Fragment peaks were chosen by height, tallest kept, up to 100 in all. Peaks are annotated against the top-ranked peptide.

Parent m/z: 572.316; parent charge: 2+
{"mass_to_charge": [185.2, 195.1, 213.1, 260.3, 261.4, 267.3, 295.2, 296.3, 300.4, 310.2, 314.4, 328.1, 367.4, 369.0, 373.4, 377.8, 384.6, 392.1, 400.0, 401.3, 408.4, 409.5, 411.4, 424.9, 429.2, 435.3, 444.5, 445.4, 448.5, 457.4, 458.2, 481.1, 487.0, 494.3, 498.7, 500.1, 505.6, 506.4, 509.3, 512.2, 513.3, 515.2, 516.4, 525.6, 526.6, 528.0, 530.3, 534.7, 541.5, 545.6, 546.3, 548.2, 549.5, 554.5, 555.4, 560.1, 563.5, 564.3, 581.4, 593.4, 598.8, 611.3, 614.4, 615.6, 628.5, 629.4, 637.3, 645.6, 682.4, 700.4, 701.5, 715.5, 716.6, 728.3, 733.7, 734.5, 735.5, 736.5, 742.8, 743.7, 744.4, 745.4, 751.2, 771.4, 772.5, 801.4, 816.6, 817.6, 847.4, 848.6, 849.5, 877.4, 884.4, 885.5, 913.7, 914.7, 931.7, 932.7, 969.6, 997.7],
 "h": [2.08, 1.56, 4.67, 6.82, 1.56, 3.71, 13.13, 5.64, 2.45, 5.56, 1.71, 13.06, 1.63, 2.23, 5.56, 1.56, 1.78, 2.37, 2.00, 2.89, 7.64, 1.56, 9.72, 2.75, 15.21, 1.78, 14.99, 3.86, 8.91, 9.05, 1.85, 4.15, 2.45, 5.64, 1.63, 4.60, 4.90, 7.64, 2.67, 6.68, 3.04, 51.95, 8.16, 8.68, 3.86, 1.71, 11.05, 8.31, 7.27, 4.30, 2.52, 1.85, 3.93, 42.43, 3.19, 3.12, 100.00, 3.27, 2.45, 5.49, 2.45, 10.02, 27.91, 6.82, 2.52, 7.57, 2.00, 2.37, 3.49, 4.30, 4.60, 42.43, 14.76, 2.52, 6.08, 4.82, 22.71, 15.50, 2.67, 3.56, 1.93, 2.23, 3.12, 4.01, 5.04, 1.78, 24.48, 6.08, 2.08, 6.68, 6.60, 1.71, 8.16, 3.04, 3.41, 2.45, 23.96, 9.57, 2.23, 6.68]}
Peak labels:
260.3 → y2 +LK
373.4 → y3 +L
444.5 → y4 +A
614.4 → y6 +VA
715.5 → y7 +T
816.6 → y8 +T
931.7 → y9 +D
213.1 → b2 +DP
328.1 → b3 +D
429.2 → b4 +T
530.3 → b5 +T
629.4 → b6 +V
700.4 → b7 +A
771.4 → b8 +A
884.4 → b9 +L
997.7 → b10 +L
457.4 → y9-H2O^2
310.2 → b3-H2O
411.4 → b4-H2O
512.2 → b5-H2O
611.3 → b6-H2O
682.4 → b7-H2O
185.2 → a2
401.3 → a4
515.2 → y5 or y10^2
563.5 → prec-H2O^2
445.4 → y4 M+1
513.3 → b5-H2O M+1
615.6 → y6 M+1
716.6 → y7 M+1
817.6 → y8 M+1
885.5 → b9 M+1
932.7 → y9 M+1
Shortlist:
1. DPDTTVAALLK - confident
PTMs: none
Formula: C50H86N12O18
Calculated monoisotopic mass: 1142.6183 Da
Explained intensity: 59%
Bond coverage: 9 of 10
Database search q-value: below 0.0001

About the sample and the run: Species in the dataset: Bathymodiolus thermophilus and Bathymodiolus azoricus. Sample conditions: material: gill tissue. Digestion: trypsin. Fragment tolerance: 0.5 m/z.